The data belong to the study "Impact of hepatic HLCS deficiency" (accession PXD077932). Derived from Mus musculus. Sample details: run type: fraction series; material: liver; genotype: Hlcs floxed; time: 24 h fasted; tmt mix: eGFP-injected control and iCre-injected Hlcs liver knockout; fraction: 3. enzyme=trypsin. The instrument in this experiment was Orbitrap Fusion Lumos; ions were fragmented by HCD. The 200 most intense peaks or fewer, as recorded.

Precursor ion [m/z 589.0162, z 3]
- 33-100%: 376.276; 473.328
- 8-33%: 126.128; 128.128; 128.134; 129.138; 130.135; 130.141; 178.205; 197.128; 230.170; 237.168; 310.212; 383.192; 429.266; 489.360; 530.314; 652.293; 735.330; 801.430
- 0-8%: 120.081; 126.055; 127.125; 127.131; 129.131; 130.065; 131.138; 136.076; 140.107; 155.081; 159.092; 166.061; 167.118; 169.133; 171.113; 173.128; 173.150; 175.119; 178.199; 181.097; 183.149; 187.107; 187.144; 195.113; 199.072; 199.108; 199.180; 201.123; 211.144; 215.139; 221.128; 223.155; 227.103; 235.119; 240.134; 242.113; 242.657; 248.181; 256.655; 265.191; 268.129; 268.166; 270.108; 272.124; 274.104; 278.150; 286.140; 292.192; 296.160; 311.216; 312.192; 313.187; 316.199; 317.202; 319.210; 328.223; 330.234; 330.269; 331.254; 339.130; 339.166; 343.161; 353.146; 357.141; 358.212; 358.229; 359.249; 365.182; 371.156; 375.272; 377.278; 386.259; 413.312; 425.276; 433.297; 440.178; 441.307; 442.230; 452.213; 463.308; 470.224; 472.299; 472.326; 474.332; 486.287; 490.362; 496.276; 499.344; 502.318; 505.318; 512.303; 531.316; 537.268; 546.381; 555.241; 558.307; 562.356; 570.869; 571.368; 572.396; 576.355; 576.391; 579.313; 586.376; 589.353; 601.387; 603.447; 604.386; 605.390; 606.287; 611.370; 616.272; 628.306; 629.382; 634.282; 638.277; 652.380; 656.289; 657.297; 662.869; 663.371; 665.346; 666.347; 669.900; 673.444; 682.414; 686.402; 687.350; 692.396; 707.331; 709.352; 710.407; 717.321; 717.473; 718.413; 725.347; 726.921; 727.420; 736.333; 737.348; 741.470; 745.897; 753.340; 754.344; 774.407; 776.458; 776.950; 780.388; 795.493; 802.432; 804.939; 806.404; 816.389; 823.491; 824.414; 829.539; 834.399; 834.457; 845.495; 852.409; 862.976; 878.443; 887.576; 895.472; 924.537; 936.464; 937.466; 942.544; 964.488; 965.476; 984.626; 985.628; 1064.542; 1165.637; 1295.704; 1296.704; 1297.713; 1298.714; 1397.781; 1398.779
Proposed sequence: LTLLPPTSPGDTVPK[+229.1629] (near certain)
Mods: a TMT 6/10/11-plex tag on K15
Formula: C78[13C]4H138N17[15N]O24
Calculated monoisotopic mass: 1764.0236 Da
Intensity explained: 55%
Bonds covered: 9 of 14
Precursor neutral mass: 1764.027 Da
Interpreted peaks: 126.128: reporter; 127.125: reporter; 127.131: reporter; 128.128: reporter; 128.134: reporter; 129.131: reporter; 129.138: reporter; 130.135: reporter; 130.141: reporter; 131.138: reporter; 155.081: int. PG; 167.118: int. PP-CO; 171.113: int. PT-CO; 173.128: int. TV-CO; 181.097: int. PT-H2O; 183.149: int. LP-CO; 187.144: a2; 195.113: int. PP; 197.128: b2-H2O; 199.108: int. PT; 201.123: int. TV; 211.144: int. LP; 215.139: b2; 230.170: intact tag; 237.168: y2++; 242.113: int. SPG; 268.129: int. PTS-H2O; 270.108: int. PGD; 274.104: int. GDT; 278.150: int. PPT-H2O; 286.140: int. PTS; 296.160: int. PPT; 310.212: b3-H2O; 311.216: b3-H2O 13C; 328.223: b3; 343.161: int. TSPG; 357.141: int. SPGD; 359.249: y1-NH3; 371.156: int. PGDT; 376.276: y1; 377.278: y1 13C; 383.192: int. PPTS; 413.312: a4; 425.276: int. TLLP; 441.307: b4; 470.224: int. PGDTV; 473.328: y2; 474.332: y2 13C; 537.268: int. PPTSPG; 555.241: int. PTSPGD; 572.396: y3; 662.869: y11++; 663.371: y11++ 13C; 673.444: y4; 710.407: y12-H2O++; 795.493: a8; 823.491: b8; 845.495: y6; 924.537: y7-H2O; 942.544: y7